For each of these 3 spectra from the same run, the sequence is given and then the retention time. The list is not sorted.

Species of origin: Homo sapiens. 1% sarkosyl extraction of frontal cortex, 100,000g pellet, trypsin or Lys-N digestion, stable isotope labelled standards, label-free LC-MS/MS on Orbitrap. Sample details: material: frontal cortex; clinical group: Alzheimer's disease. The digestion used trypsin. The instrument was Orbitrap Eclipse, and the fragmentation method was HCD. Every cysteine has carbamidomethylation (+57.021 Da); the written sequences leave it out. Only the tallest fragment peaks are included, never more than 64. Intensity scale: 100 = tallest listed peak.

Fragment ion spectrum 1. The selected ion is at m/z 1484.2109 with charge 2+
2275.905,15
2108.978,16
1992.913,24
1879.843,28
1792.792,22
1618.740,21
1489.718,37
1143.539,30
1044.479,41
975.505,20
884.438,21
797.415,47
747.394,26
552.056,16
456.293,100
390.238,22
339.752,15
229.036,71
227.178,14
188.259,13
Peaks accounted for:
| m/z | ion |
|---|---|
| 456.293 | y4 |
| 797.415 | y7 +PED |
| 884.438 | y8 +S |
| 1044.479 | y9 +C |
| 1143.539 | y10 +V |
| 1489.718 | y14 |
| 1618.740 | y15 +E |
| 1792.792 | y17 +SS |
| 1879.843 | y18 +S |
| 1992.913 | y19 +L |
| 227.178 | b2 +IL |
| 390.238 | b3 +Y |
| 747.394 | b6 +LED |
| 975.505 | b8 +LD |
What it could be:
1. ILYLEDLDLSSSESGTTVCSPEDPALR [almost certain]
Elution time: 103.9 minutes

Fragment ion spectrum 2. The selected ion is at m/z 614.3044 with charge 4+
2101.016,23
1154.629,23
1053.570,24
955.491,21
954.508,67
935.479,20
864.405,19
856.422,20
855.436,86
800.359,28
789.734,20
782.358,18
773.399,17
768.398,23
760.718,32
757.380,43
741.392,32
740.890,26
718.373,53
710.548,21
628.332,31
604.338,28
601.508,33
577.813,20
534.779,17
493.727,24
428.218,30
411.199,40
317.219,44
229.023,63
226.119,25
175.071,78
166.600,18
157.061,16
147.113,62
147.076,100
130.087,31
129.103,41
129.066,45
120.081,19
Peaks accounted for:
| m/z | ion |
|---|---|
| 147.113 | y1 +K |
| 317.219 | y3 +GI |
| 604.338 | y6 +ATD |
| 718.373 | y7 +N |
| 855.436 | y8 +H |
| 428.218 | y8 2+ |
| 954.508 | y9 +V |
| 1053.570 | y10 +V |
| 1154.629 | y11 +T |
| 577.813 | y11 2+ |
| 628.332 | y12 2+ +T |
| 740.890 | y14 2+ +PQ |
| 935.479 | y17 2+ +LM(ox)E |
| 760.718 | y21 3+ |
| 789.734 | y22 3+ +S |
| 175.071 | b2 +SS |
| 129.103 | y1-H2O |
| 130.087 | y1-NH3 |
| 157.061 | b2-H2O |
| 147.076 | a2 |
| 226.119 | internal-PQ |
| 411.199 | internal-SSVH |
| 741.392 | y14 2+ isotope |
What it could be:
1. SSSSVHLM(ox)EPQTTVVHNATDGIK [almost certain]
Elution time: 48.1 minutes

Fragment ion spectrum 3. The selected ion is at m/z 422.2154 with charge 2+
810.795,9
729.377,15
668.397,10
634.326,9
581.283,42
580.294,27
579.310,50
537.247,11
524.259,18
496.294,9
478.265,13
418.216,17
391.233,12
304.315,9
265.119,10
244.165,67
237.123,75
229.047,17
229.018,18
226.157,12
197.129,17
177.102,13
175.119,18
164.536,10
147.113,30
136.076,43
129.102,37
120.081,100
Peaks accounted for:
| m/z | ion |
|---|---|
| 147.113 | y1 +K |
| 244.165 | y2 +P |
| 391.233 | y3 +F |
| 478.265 | y4 +S |
| 579.310 | y5 +T |
| 265.119 | b2 +TY |
| 129.102 | y1-H2O |
| 226.157 | y2-H2O |
| 237.123 | a2 |
| 120.081 | F immonium |
| 136.076 | Y immonium |
What it could be:
1. TYTSFPK [almost certain]
Elution time: 35.8 minutes